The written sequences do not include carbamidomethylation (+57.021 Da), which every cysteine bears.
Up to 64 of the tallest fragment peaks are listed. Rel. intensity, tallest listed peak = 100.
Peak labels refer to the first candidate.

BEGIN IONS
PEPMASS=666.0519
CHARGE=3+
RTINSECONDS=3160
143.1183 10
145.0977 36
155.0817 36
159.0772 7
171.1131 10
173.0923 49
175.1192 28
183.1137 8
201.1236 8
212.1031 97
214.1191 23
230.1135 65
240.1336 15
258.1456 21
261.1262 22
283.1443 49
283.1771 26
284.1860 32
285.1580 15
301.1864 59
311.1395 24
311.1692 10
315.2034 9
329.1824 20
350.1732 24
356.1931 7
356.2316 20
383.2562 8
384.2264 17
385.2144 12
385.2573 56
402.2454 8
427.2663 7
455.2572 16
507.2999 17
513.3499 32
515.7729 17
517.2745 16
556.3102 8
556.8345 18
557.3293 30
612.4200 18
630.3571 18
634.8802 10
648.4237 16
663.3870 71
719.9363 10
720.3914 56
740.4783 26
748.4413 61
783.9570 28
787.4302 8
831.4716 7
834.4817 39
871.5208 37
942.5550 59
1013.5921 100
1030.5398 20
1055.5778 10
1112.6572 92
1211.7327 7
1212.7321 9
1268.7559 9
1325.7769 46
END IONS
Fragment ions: {"1013.5921": "y9", "212.1031": "b3-H2O", "1112.6572": "y10", "663.3870": "y13++", "230.1135": "b3", "748.4413": "y15++", "301.1864": "a4", "942.5550": "y8", "385.2573": "y3", "173.0923": "b2", "1325.7769": "y13", "834.4817": "y17++", "871.5208": "y7", "155.0817": "b2-H2O", "145.0977": "a2", "513.3499": "y4", "783.9570": "y16++", "175.1192": "y1", "740.4783": "y6", "214.1191": "internal GGV", "258.1456": "internal TGV", "356.2316": "internal QVK", "329.1824": "b4", "556.8345": "y10++", "612.4200": "y5", "507.2999": "y9++", "240.1336": "internal TGV-H2O", "285.1580": "internal GLGG", "719.9363": "y14++", "634.8802": "y12++", "311.1692": "b4-H2O", "171.1131": "internal GL", "143.1183": "internal GL-CO", "1268.7559": "y12", "1212.7321": "y11 isotope", "183.1137": "internal VT-H2O", "201.1236": "internal VT", "159.0772": "internal TG", "1211.7327": "y11"}
Sequence: ATGVTAGLGGVVAAMQVKPLR (confident, 99%)
Modified residues: none
Molecular formula: C87H154N26O25S
Calculated monoisotopic mass: 1995.1299 Da
Precursor mass error: +2.0 ppm
Matched intensity: 73%
Backbone bonds with an ion: 18 of 20
Neutral mass: 1995.134 Da
Order not shown by the fragments: A1-T2, P19-L20

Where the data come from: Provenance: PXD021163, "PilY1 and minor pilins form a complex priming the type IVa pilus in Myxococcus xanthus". Origin (species): Myxococcus xanthus DK 1622. Sample conditions: strain: DK1622 derivative. Protein cleavage by trypsin. Instrument | Q Exactive.